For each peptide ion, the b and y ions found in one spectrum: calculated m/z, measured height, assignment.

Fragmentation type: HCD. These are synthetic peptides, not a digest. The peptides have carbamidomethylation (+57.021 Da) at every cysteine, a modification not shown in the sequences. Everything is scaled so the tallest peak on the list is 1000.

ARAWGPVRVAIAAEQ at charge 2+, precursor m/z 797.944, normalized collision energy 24
147.076 : 251 y1
228.146 : 116 b2
276.119 : 58 y2
299.183 : 39 b3
347.156 : 48 y3
418.193 : 66 y4
485.262 : 32 b4
531.277 : 34 y5
532.809 : 42 b10++
589.351 : 50 b11++
624.870 : 60 b12++
660.388 : 39 b13++
724.910 : 1000 b14++
762.426 : 39 y14++

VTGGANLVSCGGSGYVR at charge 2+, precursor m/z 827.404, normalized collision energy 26
175.119 : 76 y1
201.123 : 66 b2
386.203 : 83 b5
613.330 : 177 b7
695.347 : 214 y7
712.399 : 91 b8
727.346 : 167 y15++
942.410 : 1000 y9
1041.478 : 577 y10
1154.562 : 163 y11
1268.605 : 193 y12

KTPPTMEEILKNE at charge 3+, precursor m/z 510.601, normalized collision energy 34
148.060 : 763 y1
230.150 : 261 b2
252.145 : 45 y4++
262.103 : 442 y2
263.155 : 23 b5++
308.687 : 126 y5++
327.203 : 124 b3
328.675 : 10 b6++
390.198 : 950 y3
393.197 : 66 b7++
424.255 : 58 b4
457.718 : 45 b8++
503.282 : 1000 y4
514.260 : 53 b9++
525.303 : 665 b5
570.802 : 15 b10++
602.300 : 34 y10++
616.366 : 342 y5
634.850 : 20 b11++
650.826 : 69 y11++
656.344 : 424 b6
691.871 : 46 b12++
745.409 : 246 y6
785.386 : 216 b7
874.452 : 140 y7
914.429 : 345 b8
1005.492 : 23 y8
1027.513 : 81 b9
1140.597 : 24 b10